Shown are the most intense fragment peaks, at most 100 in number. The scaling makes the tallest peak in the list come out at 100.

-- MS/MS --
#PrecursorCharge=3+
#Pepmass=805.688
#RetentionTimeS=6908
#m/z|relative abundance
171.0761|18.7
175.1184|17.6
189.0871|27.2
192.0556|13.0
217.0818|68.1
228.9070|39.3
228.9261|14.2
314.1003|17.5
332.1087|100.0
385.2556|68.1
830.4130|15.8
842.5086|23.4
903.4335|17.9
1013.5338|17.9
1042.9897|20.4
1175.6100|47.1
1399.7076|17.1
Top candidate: TDDYDFC(cam)VSHSDMGSSILPLR
Estimated confidence: fairly confident, 90%
PTMs: carbamidomethylation on C7
Formula: C102H155N27O37S2
Share of listed intensity explained: 74%
Bonds covered: 8 of 20
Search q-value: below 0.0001
From protein: 39S ribosomal protein L1, mitochondrial (mrpl-1, Q7KPW7)
Protein's organism: Caenorhabditis elegans
Measured neutral mass: 2414.042 Da
Explained peaks:
* 175.1184 = y(1)
* 385.2556 = y(3)
* 842.5086 = y(8)
* 1175.6100 = y(11)
* 1399.7076 = y(13)
* 903.4335 = y(16)²⁺
* 217.0818 = b(2)
* 332.1087 = b(3)
* 314.1003 = b(3)-H2O
* 189.0871 = a(2)

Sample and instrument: Organism: Caenorhabditis elegans. Conditions of this sample: material: whole animals, neuronal proteins labelled by TurboID; genotype: pan-neuronal pkc-1(A160E) gain of function; pan-neuronal TurboID; time: young adult; extract: streptavidin-enriched proteins, total peptides. Digest: trypsin. Instrument: Q Exactive HF; fragmentation: HCD.